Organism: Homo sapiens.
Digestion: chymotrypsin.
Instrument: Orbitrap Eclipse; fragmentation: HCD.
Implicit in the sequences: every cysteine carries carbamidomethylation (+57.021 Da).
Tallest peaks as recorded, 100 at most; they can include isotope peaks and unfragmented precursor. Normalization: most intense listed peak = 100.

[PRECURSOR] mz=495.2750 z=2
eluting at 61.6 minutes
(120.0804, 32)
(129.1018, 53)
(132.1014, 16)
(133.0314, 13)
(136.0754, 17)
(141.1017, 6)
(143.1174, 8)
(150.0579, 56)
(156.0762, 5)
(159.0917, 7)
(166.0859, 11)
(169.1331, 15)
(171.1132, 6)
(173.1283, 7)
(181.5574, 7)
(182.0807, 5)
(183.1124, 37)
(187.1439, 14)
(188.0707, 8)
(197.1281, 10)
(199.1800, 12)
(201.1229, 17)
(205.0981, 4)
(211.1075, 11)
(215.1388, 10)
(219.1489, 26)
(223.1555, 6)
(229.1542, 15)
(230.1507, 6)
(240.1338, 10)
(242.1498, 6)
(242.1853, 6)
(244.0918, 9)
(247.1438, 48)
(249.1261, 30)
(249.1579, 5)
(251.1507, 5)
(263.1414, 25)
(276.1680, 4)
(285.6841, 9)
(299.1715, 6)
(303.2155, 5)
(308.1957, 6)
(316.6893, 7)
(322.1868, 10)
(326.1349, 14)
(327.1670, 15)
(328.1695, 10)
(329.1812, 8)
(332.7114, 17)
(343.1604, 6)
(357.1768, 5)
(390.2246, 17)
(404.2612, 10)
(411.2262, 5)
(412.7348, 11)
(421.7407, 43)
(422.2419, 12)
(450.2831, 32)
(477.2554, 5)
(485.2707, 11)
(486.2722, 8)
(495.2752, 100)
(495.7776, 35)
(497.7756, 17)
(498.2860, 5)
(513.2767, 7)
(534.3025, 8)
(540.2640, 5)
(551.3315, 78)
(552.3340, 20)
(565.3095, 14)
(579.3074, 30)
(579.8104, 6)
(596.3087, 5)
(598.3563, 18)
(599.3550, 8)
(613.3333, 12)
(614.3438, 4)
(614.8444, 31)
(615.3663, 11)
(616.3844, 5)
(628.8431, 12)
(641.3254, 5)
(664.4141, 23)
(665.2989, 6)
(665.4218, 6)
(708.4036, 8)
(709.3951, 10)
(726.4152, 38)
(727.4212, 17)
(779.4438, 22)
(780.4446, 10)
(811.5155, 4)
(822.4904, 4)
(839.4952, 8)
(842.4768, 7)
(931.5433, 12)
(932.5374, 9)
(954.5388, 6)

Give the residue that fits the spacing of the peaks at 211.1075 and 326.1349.
The distance between the peaks is 115.0274, which fits the residue mass of aspartate (D), 115.0269.

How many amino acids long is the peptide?
8 residues long.

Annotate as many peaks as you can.
y1 +F (166.09) | y2 +R (322.19) | y3 +K (450.28) | y4 +T (551.33) | y4(2+) (276.17) | y5 +L (664.41) | y5(2+) (332.71) | y6 +D (779.44) | y6(2+) (390.22) | b2 +[Gln->pyro-Glu]-QV (211.11) | b3 +D (326.13) | b5 +LT (540.26) | b7(2+) +KR (412.73) | y4-NH3 (534.30) | a2 (183.11) | parent(2+) (495.28) | immonium F (120.08) | parent(2+) iso1 (495.78) | y4 iso1 (552.33) | y5 iso1 (665.42) | y6 iso1 (780.44)

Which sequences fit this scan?
[Gln->pyro-Glu]-QVDLTKRF (prob. 99%)

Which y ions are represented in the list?
y1, y2, y3, y4, y5 and y6.

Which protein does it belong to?
cAMP-dependent protein kinase catalytic subunit alpha (PRKACA, P17612), residues 275 to 282 (not unique: other genes encoding it, 2).